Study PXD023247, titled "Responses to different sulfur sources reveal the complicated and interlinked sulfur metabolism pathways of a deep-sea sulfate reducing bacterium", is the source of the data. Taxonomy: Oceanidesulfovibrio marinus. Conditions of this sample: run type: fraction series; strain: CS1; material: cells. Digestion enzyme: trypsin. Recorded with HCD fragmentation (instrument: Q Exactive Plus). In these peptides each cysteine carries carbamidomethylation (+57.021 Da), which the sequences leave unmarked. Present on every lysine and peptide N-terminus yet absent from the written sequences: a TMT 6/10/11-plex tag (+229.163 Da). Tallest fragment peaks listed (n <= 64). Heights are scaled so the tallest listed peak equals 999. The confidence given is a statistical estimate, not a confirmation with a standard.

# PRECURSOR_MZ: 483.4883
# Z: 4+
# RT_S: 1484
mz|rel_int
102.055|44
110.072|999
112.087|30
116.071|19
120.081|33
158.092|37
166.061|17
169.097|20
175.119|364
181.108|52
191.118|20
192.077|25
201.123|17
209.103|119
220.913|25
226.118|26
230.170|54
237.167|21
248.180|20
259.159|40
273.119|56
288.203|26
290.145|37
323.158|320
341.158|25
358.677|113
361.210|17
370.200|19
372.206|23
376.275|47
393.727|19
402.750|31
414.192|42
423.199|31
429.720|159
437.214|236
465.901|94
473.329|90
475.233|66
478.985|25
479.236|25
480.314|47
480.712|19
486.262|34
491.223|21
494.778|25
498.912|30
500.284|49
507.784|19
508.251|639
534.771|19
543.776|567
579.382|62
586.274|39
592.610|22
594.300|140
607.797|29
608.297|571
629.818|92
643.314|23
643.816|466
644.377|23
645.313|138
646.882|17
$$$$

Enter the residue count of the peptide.
Number of residues: 14.

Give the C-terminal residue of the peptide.
R, that is, arginine.

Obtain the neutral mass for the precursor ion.
A neutral mass of 1929.924 Da follows from (m/z − 1.00728) × 4.

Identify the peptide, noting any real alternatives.
MRPEDLDEAHAFDR
Assignment confidence: 0.99

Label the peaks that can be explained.
102.06: E immonium
110.07: H immonium
112.09: R-NH3 immonium
120.08: F immonium
158.09: y1-NH3
175.12: y1
181.11: int AH-CO
209.10: int AH
230.17: cleaved tag
259.16: b2(2+)
273.12: y2-NH3
290.15: y2
323.16: y5(2+)
358.68: y6(2+)
361.21: b1
372.21: b4(2+)
414.19: y7-H2O(2+)
423.20: y7(2+)
429.72: b5(2+)
437.21: y3
475.23: b10(3+)
478.99: parent-H2O(4+)
479.24: parent-H2O(4+) isotope
480.71: y8(2+)
486.26: b6(2+)
491.22: y4-NH3
498.91: b11(3+)
500.28: b2-NH3
508.25: y4
534.77: b7-H2O(2+)
543.78: b7(2+)
586.27: b13(3+)
608.30: b8(2+)
643.82: b9(2+)
645.31: y5

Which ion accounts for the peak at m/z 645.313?
The peak at m/z 645.313 comes from y5, that is, the last 5 residues (HAFDR), charge 1+.

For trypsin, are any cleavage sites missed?
No missed sites.